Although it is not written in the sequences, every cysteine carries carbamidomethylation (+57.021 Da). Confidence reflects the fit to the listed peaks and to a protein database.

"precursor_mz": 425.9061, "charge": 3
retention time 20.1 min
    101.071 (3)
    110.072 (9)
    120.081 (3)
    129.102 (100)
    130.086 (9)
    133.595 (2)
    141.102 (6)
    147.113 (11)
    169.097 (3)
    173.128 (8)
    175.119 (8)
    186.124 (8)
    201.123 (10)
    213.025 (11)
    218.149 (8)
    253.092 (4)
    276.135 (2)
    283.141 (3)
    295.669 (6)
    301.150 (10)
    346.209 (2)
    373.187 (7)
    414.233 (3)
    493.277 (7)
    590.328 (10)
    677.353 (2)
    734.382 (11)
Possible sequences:
1) GKDIKGSPFQAK | near certain, 99%
PTMs: none
Taxon: Dreissena polymorpha
Measured neutral mass: 1274.696 Da
Labelled peaks: 147.113 y1; 218.149 y2; 346.209 y3; 493.277 y4; 590.328 y5; 295.669 y5²⁺; 677.353 y6; 734.382 y7; 186.124 b2; 301.150 b3; 414.233 b4; 129.102 y1-H2O; 130.086 y1-NH3; 201.123 y2-NH3; 169.097 b2-NH3; 283.141 b3-H2O; 276.135 internal-FQ; 373.187 internal-PFQ; 101.071 imm(Q); 120.081 imm(F)

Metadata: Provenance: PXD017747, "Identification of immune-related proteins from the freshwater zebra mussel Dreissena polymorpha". Sample organism: Dreissena polymorpha. The peptides come from proteins digested with trypsin. The spectra were recorded on Q Exactive HF.